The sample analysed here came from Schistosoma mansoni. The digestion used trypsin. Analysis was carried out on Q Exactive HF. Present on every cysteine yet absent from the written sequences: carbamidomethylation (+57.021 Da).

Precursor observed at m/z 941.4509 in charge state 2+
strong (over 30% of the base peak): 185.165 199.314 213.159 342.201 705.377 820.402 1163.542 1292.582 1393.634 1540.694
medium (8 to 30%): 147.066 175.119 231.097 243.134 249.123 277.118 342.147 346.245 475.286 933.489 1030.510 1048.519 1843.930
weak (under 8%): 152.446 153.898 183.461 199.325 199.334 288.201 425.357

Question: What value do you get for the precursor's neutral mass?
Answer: Neutral mass = 2 × (m/z − 1.00728) = 1880.887 Da.

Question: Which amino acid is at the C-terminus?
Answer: Lysine (K).

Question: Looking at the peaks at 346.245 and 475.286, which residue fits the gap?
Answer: Measured gap 129.041 versus residue mass 129.043: a match to glutamate (E).

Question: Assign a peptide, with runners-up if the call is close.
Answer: VLEFTEDDLDTEEAKK
ID confidence: 99%
Other candidates: n/a

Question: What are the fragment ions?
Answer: 185.17 (a2) | 213.16 (b2) | 231.10 (internal-TE) | 243.13 (internal-LE) | 249.12 (internal-FT) | 277.12 (internal-EF) | 342.20 (b3) | 346.25 (y3) | 475.29 (y4) | 705.38 (y6) | 820.40 (y7) | 933.49 (y8) | 1030.51 (y9-H2O) | 1048.52 (y9) | 1163.54 (y10) | 1292.58 (y11) | 1393.63 (y12) | 1540.69 (y13)

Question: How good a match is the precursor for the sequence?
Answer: The expected m/z is 941.4518, making the error -1.0 ppm.

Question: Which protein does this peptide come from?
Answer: Regulator of microtubule dynamics protein 1 (A0A3Q0KIZ5), residues 205 to 220.

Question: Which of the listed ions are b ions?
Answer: b2 and b3.